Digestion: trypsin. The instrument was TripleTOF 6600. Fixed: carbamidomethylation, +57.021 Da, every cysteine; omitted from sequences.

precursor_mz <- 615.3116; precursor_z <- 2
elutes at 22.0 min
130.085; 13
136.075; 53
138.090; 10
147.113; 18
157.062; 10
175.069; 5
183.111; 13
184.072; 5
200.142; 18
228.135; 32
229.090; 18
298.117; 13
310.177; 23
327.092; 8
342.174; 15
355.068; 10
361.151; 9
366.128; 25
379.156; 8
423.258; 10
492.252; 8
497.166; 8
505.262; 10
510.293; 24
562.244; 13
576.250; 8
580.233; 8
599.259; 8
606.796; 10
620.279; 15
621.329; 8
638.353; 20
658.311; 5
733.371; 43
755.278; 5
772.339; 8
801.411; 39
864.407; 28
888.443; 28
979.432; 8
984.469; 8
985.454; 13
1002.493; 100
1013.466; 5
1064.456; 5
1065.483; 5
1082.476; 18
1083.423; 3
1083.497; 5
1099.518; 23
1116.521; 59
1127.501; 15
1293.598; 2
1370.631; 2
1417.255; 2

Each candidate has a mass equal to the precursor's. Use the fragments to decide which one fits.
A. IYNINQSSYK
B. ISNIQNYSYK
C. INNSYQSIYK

C, peptide INNSYQSIYK.

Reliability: secure
Interpreted peaks: y1-NH3 at 130.085; Imm-Y at 136.075; y1 at 147.113; a2 at 200.142; b2 at 228.135; y2 at 310.177; b3 at 342.174; y3 at 423.258; y4 at 510.293; prec-NH3^2+ at 606.796; y5-NH3 at 621.329; y5 at 638.353; y6 at 801.411; y7 at 888.443; y8-H2O at 984.469; y8-NH3 at 985.454; y8 at 1002.493; b9-H2O at 1065.483; b9 at 1083.497; y9-NH3 at 1099.518; y9 at 1116.521